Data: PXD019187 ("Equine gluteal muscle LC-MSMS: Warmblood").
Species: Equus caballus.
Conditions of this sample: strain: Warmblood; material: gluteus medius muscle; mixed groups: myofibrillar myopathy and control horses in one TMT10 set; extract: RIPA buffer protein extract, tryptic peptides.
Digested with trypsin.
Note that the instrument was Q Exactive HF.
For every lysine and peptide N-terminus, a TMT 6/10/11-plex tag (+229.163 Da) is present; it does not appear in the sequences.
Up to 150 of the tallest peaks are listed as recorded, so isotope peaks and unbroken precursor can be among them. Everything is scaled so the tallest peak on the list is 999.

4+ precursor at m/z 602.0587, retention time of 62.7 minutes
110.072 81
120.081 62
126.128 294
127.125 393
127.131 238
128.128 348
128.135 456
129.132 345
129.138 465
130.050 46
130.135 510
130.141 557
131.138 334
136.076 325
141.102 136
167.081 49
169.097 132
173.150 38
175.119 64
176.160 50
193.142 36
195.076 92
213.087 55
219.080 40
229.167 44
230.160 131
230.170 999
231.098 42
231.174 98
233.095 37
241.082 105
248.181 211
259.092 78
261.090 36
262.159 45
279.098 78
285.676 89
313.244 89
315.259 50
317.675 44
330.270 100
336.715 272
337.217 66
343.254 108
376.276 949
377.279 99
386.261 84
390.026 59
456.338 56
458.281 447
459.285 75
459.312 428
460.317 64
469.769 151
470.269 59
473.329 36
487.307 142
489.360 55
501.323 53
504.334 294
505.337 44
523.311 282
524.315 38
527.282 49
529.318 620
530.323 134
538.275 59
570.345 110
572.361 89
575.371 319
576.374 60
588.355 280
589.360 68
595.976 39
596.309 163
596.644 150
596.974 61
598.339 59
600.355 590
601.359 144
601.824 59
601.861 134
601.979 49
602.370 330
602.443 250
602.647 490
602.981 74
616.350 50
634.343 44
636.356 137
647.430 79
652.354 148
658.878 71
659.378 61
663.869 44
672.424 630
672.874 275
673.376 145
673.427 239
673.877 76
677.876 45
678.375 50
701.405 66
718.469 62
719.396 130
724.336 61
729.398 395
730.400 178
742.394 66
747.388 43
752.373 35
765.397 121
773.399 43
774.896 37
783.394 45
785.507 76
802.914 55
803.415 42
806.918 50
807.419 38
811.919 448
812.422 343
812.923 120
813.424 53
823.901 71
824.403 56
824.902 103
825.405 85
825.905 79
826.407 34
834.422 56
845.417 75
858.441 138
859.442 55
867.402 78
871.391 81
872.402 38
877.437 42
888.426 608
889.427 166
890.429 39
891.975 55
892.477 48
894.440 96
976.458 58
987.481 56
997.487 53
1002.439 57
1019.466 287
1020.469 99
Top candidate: IDAAEEEKYDMEM[Oxidation]K (0.99)
Mods: oxidation on M13; Molecular formula: C95[13C]12H172N19[15N]3O35S2; Mass error: -2.2 ppm; Share of listed intensity explained: 59%; Bond coverage: 12 of 13; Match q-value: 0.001; Measured neutral mass: 2404.206 Da
Explained peaks: 126.128: reporter; 127.125: reporter; 127.131: reporter; 128.128: reporter; 128.135: reporter; 129.132: reporter; 129.138: reporter; 130.135: reporter; 130.141: reporter; 131.138: reporter; 136.076: immonium Y; 230.160: y2-CH4SO++; 230.170: tag ion; 231.174: tag ion 13C; 262.159: y2++; 315.259: a1; 317.675: y3-H2O++; 343.254: b1; 376.276: y1; 377.279: y1 13C; 458.281: b2; 459.285: b2 13C; 459.312: y2-CH4SO; 460.317: y2-CH4SO 13C; 501.323: a3; 523.311: y2; 524.315: y2 13C; 529.318: b3; 530.323: b3 13C; 572.361: a4; 588.355: y3-CH4SO; 589.360: y3-CH4SO 13C; 598.339: internal-EEK-H2O; 600.355: b4; 601.359: b4 13C; 616.350: internal-EEK; 634.343: y3-H2O; 636.356: internal-KYD; 652.354: y3; 663.869: b8-H2O++; 672.874: b8++; 673.376: b8++ 13C; 673.877: b8++ 13C2; 701.405: a5; 719.396: y4-CH4SO; 729.398: b5; 730.400: b5 13C; 765.397: internal-EKYD; 783.394: y4; 802.914: b10-H2O++; 803.415: b10-H2O++ 13C; 811.919: b10++; 812.422: b10++ 13C; 812.923: b10++ 13C2; 813.424: b10++ 13C3; 834.422: y5-CH4SO; 858.441: b6; 859.442: b6 13C; 877.437: b11++; 894.440: y10-H2O++; 987.481: b7; 997.487: y6-CH4SO